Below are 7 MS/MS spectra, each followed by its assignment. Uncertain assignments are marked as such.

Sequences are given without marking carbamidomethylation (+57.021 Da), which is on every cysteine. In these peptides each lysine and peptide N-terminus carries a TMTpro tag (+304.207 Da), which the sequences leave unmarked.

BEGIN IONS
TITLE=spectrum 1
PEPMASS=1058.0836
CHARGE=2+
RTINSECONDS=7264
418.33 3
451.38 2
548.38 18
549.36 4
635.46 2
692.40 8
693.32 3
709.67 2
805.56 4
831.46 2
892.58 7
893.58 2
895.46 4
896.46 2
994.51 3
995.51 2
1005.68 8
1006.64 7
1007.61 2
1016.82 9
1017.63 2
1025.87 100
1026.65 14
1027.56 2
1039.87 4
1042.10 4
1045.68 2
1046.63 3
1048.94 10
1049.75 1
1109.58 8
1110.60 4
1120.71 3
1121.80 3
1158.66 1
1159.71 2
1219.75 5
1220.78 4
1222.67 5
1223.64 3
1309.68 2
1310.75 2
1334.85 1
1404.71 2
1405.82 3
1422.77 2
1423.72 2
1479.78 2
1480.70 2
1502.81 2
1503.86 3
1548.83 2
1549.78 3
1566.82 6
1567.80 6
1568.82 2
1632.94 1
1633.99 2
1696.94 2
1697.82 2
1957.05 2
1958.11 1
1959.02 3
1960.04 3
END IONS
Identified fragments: 451.38 (y1 +K), 548.38 (y2 +P), 635.46 (y3 +S), 692.40 (y4 +G), 805.56 (y5 +L), 892.58 (y6 +S), 1005.68 (y7 +L), 1120.71 (y8 +D), 1219.75 (y9 +V), 418.33 (b1 +I), 895.46 (b5), 994.51 (b6 +V), 1109.58 (b7 +D), 1222.67 (b8 +L), 1309.68 (b9 +S), 1422.77 (b10 +L), 1479.78 (b11 +G), 1566.82 (b12 +S), 1404.71 (b10-H2O), 1405.82 (b10-NH3), 1548.83 (b12-H2O), 1549.78 (b12-NH3), 1048.94 (p-H2O++), 549.36 (y2 13C), 693.32 (y4 13C), 893.58 (y6 13C), 896.46 (b5 13C), 995.51 (b6 13C), 1110.60 (b7 13C), 1220.78 (y9 13C), 1223.64 (b8 13C), 1310.75 (b9 13C), 1480.70 (b11 13C), 1567.80 (b12 13C)
Assignment: ISM(+15.99)QDVDLSLGSPK with an M+1 precursor
Estimated probability: 0.90
Calculated monoisotopic mass: 2113.1586 Da
Explained intensity: 44%

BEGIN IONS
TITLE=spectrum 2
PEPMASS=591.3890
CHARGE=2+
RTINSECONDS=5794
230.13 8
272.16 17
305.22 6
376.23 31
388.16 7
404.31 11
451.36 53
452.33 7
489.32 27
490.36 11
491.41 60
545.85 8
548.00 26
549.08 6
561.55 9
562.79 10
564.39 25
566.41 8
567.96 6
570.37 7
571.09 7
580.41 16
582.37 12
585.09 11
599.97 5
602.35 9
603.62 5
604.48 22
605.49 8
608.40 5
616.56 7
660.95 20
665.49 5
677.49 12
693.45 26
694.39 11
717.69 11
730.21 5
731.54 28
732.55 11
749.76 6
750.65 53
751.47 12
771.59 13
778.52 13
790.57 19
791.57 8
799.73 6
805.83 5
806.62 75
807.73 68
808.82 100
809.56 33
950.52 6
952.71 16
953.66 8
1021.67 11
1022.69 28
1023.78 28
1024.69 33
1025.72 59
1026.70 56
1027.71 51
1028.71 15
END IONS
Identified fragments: none made
Assignment: no reliable match

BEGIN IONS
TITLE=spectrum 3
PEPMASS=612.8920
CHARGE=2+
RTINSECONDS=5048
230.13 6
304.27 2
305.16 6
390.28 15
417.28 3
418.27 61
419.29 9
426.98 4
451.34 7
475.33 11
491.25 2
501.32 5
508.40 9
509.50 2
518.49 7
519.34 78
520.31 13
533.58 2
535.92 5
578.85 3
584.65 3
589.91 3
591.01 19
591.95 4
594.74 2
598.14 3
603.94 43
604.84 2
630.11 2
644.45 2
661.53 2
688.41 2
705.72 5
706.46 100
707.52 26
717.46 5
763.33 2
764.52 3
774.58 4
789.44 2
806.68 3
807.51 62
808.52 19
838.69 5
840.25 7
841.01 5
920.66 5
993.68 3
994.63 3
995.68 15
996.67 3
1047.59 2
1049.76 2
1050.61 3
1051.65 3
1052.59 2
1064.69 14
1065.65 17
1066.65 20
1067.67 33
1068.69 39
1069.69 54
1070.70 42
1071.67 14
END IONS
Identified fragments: none made
Assignment: none found

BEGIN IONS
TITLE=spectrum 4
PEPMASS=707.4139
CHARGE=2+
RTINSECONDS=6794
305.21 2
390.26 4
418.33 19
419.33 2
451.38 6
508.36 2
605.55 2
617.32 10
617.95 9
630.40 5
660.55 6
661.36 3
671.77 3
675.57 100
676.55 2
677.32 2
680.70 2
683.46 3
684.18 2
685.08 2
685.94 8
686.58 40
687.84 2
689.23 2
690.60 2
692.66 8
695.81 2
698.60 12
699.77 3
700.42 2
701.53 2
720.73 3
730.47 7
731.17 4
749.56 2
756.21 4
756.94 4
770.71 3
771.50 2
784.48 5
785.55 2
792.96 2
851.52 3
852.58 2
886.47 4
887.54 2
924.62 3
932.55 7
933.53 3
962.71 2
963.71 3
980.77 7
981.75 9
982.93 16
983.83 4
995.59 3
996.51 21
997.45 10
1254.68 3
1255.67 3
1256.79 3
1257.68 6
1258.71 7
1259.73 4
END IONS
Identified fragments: none made
Assignment: unknown

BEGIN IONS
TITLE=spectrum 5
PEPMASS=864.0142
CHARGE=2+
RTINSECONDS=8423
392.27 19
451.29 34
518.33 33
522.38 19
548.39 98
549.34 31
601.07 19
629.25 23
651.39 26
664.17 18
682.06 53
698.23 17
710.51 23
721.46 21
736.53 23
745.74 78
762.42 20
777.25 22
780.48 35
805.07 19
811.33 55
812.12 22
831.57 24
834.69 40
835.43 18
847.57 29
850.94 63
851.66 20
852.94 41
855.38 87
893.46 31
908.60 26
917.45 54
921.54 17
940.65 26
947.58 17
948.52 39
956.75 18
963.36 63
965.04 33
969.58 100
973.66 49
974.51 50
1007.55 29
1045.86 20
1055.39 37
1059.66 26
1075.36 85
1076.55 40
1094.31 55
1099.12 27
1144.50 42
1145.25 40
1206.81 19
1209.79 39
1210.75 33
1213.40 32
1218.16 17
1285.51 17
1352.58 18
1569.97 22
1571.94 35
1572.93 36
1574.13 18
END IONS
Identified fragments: 451.29 (y1 +K), 522.38 (y2 +A), 651.39 (y3 +E), 780.48 (y4 +E), 893.46 (y5 +L), 721.46 (b4), 834.69 (b5 +L), 947.58 (b6 +L), 762.42 (y4-H2O), 855.38 (p-H2O++)
Assignment: AMTILLEEAK
Estimated probability: 0.85
Calculated monoisotopic mass: 1726.0196 Da
Precursor mass error: -3.3 ppm
Explained intensity: 15%
Organism: Homo sapiens

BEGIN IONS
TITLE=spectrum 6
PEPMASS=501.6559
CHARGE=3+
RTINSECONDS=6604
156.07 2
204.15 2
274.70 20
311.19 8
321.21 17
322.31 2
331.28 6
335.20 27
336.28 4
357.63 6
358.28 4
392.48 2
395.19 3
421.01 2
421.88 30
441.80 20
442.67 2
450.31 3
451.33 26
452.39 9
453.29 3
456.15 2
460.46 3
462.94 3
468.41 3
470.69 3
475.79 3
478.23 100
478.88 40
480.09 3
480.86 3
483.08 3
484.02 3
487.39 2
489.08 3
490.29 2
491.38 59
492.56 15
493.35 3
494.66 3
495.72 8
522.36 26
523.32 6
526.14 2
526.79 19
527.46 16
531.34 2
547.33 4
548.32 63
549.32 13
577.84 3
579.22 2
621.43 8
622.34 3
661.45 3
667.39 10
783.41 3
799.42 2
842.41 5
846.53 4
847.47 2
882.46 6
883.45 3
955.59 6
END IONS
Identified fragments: 451.33 (y1 +K), 548.32 (y2 +P), 274.70 (y2++), 661.45 (y3 +L), 487.39 (y6++ +ALQ), 842.41 (b6), 421.88 (b6++), 955.59 (b7 +L), 478.23 (b7++), 526.79 (b8++ +P), 495.72 (p-H2O+++), 452.39 (y1 13C), 549.32 (y2 13C)
Assignment: GAPALQLPK
Estimated probability: 0.80

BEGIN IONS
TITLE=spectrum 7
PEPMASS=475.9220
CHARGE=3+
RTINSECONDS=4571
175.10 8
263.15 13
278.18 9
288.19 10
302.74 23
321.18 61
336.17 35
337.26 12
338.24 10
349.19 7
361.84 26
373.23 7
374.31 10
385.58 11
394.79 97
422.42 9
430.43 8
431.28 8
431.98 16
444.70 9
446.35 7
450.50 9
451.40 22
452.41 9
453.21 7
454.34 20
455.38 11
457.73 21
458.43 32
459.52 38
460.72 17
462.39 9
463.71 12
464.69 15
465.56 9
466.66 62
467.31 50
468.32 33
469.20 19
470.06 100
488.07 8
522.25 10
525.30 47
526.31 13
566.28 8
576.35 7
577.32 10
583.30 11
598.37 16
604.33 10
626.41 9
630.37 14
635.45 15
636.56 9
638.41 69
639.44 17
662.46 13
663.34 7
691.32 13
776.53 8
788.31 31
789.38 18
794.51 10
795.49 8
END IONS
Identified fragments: 175.10 (y1 +R), 467.31 (y3 +YE), 604.33 (y4 +H), 302.74 (y4++), 691.32 (y5 +S), 788.31 (y6 +P), 394.79 (y6++), 451.40 (y7++ +L), 525.30 (b2 +GY), 638.41 (b3 +L), 626.41 (b8++), 470.06 (p-H2O+++), 526.31 (b2 13C), 639.44 (b3 13C), 789.38 (y6 13C)
Assignment: GYLPSHYER
Estimated probability: 0.90
Calculated monoisotopic mass: 1424.7373 Da
Precursor mass error: +4.8 ppm
Explained intensity: 41%
Organism: Homo sapiens

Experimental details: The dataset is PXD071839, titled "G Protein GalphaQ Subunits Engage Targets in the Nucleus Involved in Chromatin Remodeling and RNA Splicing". Sampled organism(s): Homo sapiens. Recorded for this sample: strain: HEK293A; material: cells; extract: streptavidin pulldown of biotinylated proteins; multiplexed conditions: Galphaq(Q209L)-TurboID, Galphaq(wild type)-TurboID, TurboID-CaaX control. enzyme=trypsin. Instrument and fragmentation method: Orbitrap Fusion, CID. The fragment scans are low resolution (about ±0.5 m/z).